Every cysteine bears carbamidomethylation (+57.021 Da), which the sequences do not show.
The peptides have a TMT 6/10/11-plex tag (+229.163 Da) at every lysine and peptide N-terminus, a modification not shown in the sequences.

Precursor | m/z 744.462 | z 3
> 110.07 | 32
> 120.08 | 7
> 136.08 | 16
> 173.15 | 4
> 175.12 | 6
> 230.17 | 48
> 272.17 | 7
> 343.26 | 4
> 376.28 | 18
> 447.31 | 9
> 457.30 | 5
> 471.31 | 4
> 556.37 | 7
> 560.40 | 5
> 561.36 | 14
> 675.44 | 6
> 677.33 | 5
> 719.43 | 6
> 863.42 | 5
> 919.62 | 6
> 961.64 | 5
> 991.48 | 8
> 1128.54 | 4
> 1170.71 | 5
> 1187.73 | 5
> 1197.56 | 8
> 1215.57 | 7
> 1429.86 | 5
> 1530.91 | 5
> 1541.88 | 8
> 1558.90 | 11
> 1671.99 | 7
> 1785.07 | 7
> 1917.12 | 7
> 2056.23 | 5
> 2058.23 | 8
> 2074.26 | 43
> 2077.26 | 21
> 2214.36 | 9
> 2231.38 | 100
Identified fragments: 120.08 is imm. F, 230.17 is intact tag, 376.28 is y1, 447.31 is y2, 560.40 is y3, 961.64 is b4, 1170.71 is b6-NH3, 1187.73 is b6, 1429.86 is b8, 1530.91 is a9, 1541.88 is b9-NH3, 1558.90 is b9, 1671.99 is b10, 1785.07 is b11, 2231.38 is parent
Likeliest peptide: FKARPELEELLAK
Posterior probability: 99%
Modifications: only the fixed ones; Molecular formula: C95[13C]12H178N21[15N]3O26; Calculated monoisotopic mass: 2230.3658 Da; Intensity explained: 50%; Cleavages seen: 7 of 12; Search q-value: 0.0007; From protein: Large ribosomal subunit protein mL48 (MRPL48, Q96GC5); Position in protein: 198-210; Observed mass: 2230.364 Da; Order taken from the database: F1-R4, P5-E6, L7-E8

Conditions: In terms of species, the sample is from Homo sapiens. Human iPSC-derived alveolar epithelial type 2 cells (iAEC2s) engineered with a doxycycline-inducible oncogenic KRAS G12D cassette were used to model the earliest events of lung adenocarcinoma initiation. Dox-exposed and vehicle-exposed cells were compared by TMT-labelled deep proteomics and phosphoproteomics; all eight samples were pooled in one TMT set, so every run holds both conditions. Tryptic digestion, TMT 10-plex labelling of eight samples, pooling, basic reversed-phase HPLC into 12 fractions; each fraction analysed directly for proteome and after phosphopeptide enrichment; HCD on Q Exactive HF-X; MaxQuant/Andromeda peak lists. The sample: strain: iPSC line with NKX2-1 GFP and SFTPC tdTomato reporters; material: iPSC-derived alveolar epithelial type 2 cells; genotype: doxycycline-inducible KRAS G12D in AAVS1; extract: whole proteome; tmt mix: doxycycline vs vehicle. The proteins had been digested by trypsin. Instrument of acquisition: Q Exactive HF-X. Note that fragments of known charge are reported as if singly charged.